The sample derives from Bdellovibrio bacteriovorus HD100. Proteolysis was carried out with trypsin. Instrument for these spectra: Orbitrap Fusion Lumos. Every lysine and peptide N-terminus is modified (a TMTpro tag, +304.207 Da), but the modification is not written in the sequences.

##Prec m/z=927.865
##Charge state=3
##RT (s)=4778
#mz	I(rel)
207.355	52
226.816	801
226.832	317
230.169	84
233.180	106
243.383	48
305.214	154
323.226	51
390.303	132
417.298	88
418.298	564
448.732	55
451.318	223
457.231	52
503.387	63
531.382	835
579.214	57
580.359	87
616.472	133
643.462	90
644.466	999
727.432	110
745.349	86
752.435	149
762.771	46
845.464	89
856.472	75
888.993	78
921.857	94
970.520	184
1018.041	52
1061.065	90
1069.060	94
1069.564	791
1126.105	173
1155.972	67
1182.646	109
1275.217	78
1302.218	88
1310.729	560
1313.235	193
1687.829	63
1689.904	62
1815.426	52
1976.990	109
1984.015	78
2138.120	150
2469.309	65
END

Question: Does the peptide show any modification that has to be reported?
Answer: Modifications to report: none.

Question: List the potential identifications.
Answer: LLLPYTSGETKNEFEK (99%)

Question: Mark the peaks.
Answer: {"y1 +K": 451.318, "y2 +E": 580.359, "y3 +F": 727.432, "y4 +E": 856.472, "y5 +N": 970.520, "y7(2+) +TK": 752.435, "y9(2+) +GE": 845.464, "y13": 2138.120, "y13(2+)": 1069.564, "y14(2+) +L": 1126.105, "y15(2+) +L": 1182.646, "b1 +L": 418.298, "b2 +L": 531.382, "b3 +L": 644.466, "a1": 390.303, "a2": 503.387, "a3": 616.472, "parent-H2O(3+)": 921.857, "cleaved tag": 305.214}

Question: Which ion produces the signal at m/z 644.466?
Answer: What appears at m/z 644.466 is b3, namely the first 3 residues (LLL), charge 1+.

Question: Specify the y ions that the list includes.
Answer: y1, y2, y3, y4, y5, y7, y9, y13, y14 and y15.

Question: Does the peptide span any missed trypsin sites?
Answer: 1, located after K11.

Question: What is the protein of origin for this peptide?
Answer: Transcriptional reguator, TetR family (Bd3521, Q6MHM0), residues 183 to 198.